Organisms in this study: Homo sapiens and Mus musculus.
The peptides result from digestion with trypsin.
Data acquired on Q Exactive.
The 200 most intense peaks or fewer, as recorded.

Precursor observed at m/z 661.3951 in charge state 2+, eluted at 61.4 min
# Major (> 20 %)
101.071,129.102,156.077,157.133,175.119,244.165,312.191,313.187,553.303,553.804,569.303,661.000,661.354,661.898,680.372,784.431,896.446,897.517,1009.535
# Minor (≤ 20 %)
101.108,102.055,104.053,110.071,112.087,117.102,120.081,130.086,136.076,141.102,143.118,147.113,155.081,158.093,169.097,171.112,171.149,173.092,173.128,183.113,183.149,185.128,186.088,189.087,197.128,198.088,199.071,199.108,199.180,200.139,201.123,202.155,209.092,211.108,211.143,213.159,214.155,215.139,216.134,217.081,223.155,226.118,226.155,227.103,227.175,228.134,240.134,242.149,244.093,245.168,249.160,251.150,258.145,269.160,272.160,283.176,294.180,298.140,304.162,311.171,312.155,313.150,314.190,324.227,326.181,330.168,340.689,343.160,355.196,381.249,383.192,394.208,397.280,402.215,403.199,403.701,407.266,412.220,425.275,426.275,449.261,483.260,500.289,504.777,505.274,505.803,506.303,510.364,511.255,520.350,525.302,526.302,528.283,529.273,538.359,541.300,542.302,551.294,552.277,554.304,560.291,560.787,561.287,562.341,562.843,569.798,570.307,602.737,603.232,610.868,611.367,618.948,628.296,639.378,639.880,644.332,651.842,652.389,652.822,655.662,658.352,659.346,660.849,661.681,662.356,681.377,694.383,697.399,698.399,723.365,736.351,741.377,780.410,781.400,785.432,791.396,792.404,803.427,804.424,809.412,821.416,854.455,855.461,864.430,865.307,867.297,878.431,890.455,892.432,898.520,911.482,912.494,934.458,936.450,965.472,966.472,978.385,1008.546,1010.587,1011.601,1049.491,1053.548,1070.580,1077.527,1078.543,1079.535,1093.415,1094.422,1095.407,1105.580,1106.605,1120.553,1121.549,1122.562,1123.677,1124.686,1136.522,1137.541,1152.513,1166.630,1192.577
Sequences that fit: {"TPIILSKPPAER": 0.99}
Mods: none
Elemental formula: C60H104N16O17
Mass error: -0.7 ppm
Share of listed intensity explained: 26%
Backbone bonds with an ion: 9 of 11
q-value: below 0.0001
Observed mass: 1320.776 Da
Labelled peaks:
ion	m/z
imm. K	101.108
imm. E	102.055
imm. R-NH3	112.087
y1-NH3	158.093
a2	171.112
y1	175.119
b2	199.108
b3-H2O	294.180
PAE internal	298.140
y2	304.162
b3	312.191
PII internal	324.227
y6-NH3^2	340.689
a4	397.280
b4-H2O	407.266
b4	425.275
b4 13C	426.275
y8^2	449.261
y9^2	505.803
y9^2 13C	506.303
a5	510.364
b5-H2O	520.350
b5	538.359
y5-H2O	551.294
y5-NH3	552.277
y10^2	562.341
y10^2 13C	562.843
y5	569.303
y5 13C	570.307
y11^2	610.868
y11^2 13C	611.367
p-H2O^2	652.389
y6-NH3	680.372
y6-NH3 13C	681.377
y6	697.399
y6 13C	698.399
y7	784.431
y7 13C	785.432
y8	897.517
y8 13C	898.520
y10	1123.677
y10 13C	1124.686
Probable second peptide in the scan: ALQLSEPGKEIH/2 at m/z 661.36, with y1 156.077, b2 185.128, y2 269.160, b3 313.187, y7 809.412, y8 896.446, y9 1009.535, b10 1053.548